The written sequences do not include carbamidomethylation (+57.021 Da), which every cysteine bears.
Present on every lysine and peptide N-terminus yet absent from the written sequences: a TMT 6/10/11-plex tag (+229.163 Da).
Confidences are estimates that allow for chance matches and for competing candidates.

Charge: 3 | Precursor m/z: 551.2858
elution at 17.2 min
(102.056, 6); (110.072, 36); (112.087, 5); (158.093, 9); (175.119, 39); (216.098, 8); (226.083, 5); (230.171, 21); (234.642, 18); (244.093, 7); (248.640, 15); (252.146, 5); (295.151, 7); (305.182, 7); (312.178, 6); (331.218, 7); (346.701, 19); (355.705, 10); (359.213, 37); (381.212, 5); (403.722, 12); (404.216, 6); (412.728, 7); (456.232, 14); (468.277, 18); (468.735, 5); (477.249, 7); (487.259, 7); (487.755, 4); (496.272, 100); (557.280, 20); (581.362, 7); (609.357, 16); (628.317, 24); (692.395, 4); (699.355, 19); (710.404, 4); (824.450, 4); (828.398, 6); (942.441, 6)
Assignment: EHLTNEAATGSHR
Confidence: confident
Also possible: -
PTMs: only the fixed ones
Elemental formula: C65[13C]4H111N22[15N]O24
Matched intensity: 93%
Protein match: Uveal autoantigen with coiled-coil domains and ankyrin repeats (Uaca, Q8CGB3)
Position in protein: 530-542
Annotation:
* 496.272 = b2
* 175.119 = y1
* 359.213 = b1
* 110.072 = immonium H
* 628.317 = y6
* 230.171 = tag ion
* 557.280 = y5
* 699.355 = y7
* 346.701 = b4-H2O++
* 468.277 = a2
* 609.357 = b3
* 248.640 = b2++
* 456.232 = y4
* 403.722 = b5-H2O++
* 355.705 = b4++
* 158.093 = y1-NH3
* 216.098 = int. TN
* 412.728 = b5++
* 331.218 = a1
* 581.362 = a3
* 477.249 = b6++
* 305.182 = b3++
* 244.093 = int. NE
* 295.151 = y2-NH3
* 312.178 = y2
* 942.441 = y9
* 828.398 = y8
* 404.216 = b5-NH3++
* 102.056 = immonium E
* 226.083 = int. NE-H2O
* 112.087 = immonium R-NH3
* 468.735 = b6-NH3++
* 710.404 = b4
* 692.395 = b4-H2O
* 824.450 = b5

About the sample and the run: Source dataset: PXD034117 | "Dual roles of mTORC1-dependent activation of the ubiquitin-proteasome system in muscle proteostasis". The sample was taken from Mus musculus. Proteomics of mouse muscle with chronic mTORC1 stimulation through muscle-specific Tsc1 deletion, with or without PKB/Akt stimulation, compared with controls. The study tests how mTORC1 drives ubiquitin-proteasome system stimulation and muscle atrophy. Protein cleavage by trypsin. Tandem mass spectra were obtained on Q Exactive HF.